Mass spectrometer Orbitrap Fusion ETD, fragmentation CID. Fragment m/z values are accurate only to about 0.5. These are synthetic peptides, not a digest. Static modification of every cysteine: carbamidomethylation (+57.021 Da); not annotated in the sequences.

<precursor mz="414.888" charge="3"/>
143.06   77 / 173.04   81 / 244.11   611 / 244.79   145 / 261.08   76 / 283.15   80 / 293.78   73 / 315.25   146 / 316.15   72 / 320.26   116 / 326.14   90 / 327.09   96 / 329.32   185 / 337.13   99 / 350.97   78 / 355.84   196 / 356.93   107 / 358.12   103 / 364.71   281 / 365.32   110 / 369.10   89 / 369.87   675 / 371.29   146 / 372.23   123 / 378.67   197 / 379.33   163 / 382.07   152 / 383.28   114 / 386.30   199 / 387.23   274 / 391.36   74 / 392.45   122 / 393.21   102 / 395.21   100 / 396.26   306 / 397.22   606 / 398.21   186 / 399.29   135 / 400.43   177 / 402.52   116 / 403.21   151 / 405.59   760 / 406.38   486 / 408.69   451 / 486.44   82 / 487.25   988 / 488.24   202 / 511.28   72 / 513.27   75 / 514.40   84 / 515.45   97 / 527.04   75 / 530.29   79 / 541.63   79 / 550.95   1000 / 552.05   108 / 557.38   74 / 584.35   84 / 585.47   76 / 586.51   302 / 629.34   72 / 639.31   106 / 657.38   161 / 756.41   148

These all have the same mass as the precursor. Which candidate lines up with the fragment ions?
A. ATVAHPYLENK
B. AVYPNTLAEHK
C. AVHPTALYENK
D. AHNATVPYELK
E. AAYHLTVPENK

E, sequence AAYHLTVPENK.

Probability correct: 99%
Peak assignments:
ion	m/z
y2	261.08
y4	487.25
y5^2+	293.78
y9^2+	550.95
y10^3+	391.36
b2	143.06
b6	657.38
b6^2+	329.32
b7	756.41
b7^2+	378.67
b7-H2O^2+	369.87
y4^2+ or y2-NH3	244.11
y10^2+ or y5	586.51
y4 iso1	488.24